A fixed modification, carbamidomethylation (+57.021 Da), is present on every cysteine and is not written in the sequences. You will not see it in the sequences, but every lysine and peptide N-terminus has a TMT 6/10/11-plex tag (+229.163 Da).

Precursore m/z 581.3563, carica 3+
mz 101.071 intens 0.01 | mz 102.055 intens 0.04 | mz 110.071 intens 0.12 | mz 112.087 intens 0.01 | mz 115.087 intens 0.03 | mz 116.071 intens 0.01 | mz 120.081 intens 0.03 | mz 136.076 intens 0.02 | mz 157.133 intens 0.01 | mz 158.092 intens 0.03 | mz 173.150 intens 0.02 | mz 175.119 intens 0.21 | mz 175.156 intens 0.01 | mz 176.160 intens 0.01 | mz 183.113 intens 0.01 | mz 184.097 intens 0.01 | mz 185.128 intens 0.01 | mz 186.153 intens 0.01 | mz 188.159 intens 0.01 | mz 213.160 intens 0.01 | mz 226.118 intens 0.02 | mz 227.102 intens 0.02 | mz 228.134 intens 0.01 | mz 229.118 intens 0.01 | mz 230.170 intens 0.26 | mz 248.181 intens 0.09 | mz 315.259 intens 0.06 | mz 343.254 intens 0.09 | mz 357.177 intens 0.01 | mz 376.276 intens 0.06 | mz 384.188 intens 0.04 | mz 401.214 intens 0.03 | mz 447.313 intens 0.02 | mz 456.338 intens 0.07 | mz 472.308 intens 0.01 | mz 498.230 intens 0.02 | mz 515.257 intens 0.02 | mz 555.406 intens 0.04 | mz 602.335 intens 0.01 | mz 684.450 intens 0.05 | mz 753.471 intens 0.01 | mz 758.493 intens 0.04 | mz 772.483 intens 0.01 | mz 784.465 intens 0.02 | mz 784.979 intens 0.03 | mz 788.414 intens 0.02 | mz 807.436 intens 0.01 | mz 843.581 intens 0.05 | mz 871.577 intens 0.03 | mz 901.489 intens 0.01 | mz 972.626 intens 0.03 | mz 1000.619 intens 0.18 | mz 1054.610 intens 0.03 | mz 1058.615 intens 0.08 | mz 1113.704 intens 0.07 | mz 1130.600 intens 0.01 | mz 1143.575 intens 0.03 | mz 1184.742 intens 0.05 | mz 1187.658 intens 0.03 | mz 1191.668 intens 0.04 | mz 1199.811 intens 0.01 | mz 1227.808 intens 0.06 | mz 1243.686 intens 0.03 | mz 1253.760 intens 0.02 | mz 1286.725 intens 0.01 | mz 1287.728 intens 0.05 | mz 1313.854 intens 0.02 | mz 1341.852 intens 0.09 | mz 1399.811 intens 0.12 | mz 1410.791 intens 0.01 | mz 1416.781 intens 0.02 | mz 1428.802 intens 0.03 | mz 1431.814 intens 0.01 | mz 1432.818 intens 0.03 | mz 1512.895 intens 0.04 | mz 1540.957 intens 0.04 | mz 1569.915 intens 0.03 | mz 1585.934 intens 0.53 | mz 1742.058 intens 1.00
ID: ILVESVKNPER
Reliability: high, 99%
Elemental formula: C72[13C]8H138N18[15N]2O22
Precursor mass error: -1.9 ppm
Backbone bonds with an ion: 7 of 10
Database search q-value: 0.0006
From protein: Pleckstrin homology domain-containing family A member 7 (PLEKHA7, Q6IQ23)
Observed mass: 1741.047 Da
Fragment ions: 102.055 imm E, 112.087 imm R-NH3, 158.092 y1-NH3, 175.119 y1, 230.170 tag ion, 315.259 a1, 343.254 b1, 384.188 y3-NH3, 401.214 y3, 456.338 b2, 498.230 y4-NH3, 515.257 y4, 555.406 b3, 684.450 b4, 753.471 b5-H2O, 1058.615 y7, 1187.658 y8, 1199.811 a7, 1227.808 b7, 1286.725 y9, 1313.854 a8, 1341.852 b8, 1399.811 y10, 1742.058 precursor

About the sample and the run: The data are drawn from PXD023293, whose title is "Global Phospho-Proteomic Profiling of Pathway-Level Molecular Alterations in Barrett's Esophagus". Species: Homo sapiens. Pilot study mapping proteome and phosphoproteome changes in Barrett's esophagus lesions versus paired adjacent normal squamous tissue and biopsies from non-Barrett's patients. Two cohorts of ten biopsies each (discovery, deeply fractionated; validation, shallow) were TMT-multiplexed, with phosphopeptide enrichment. Recorded for this sample: material: esophageal biopsy; multiplexed: Barrett's esophagus, paired adjacent normal and non-Barrett's control biopsies. The enzyme used for digestion was trypsin. Instrument used: Q Exactive HF-X. Charge deconvolution was applied to those fragments whose charge was readable.